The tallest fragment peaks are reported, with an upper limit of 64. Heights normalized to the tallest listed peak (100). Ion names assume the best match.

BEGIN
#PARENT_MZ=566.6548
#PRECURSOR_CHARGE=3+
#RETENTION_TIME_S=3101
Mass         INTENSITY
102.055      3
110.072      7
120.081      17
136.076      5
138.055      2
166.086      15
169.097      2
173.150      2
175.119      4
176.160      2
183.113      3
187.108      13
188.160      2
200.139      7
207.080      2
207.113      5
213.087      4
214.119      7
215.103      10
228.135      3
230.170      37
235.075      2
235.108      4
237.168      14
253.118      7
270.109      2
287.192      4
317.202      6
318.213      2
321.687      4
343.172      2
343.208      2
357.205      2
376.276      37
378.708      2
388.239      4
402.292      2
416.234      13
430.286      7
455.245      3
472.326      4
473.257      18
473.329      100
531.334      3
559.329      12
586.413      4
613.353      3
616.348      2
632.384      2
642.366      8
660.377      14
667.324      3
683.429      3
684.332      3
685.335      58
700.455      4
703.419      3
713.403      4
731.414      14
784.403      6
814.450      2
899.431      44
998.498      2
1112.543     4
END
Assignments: {"376.276": "y1 +K[TMT6plex]", "473.329": "y2 +P", "237.168": "y2^2", "586.413": "y3 +L", "700.455": "y4 +N", "613.353": "y9^2", "287.192": "b1 +[TMT6plex]-G", "416.234": "b2 +E", "473.257": "b3 +G", "685.335": "b5 +PD", "784.403": "b6 +V", "899.431": "b7 +D", "998.498": "b8 +V", "1112.543": "b9 +N", "683.429": "y4-17", "455.245": "b3-18", "667.324": "b5-18", "388.239": "a2", "187.108": "internal DV-28", "200.139": "internal NL-28", "213.087": "internal PD", "214.119": "internal VN", "215.103": "internal DV", "228.135": "internal NL", "270.109": "internal GPD", "102.055": "imm(E)", "230.170": "intact tag"}
Candidate sequences:
1. [TMT6plex]-GEGPDVDVNLPK[TMT6plex] - 0.99
PTMs: a TMT 6/10/11-plex tag on the N-terminus and a TMT 6/10/11-plex tag on K12
Monoisotopic mass: 1696.9401 Da
Mass error: +1.4 ppm
Intensity explained: 69%
Bond coverage: 10 of 11
Protein match: Neuroblast differentiation-associated protein AHNAK (AHNAK, Q09666)
Measured neutral mass: 1696.943 Da

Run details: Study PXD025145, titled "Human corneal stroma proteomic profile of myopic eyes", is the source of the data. The origin of the sample is Homo sapiens. Conditions of this sample: run type: fraction series; material: corneal stroma tissue (surgical lenticule); clinical group: myopia; tmt channels: low myopia (3 pools) and high myopia (3 pools); fraction: fraction 5. The peptides result from digestion with trypsin. Instrument: Q Exactive (fragmentation by HCD).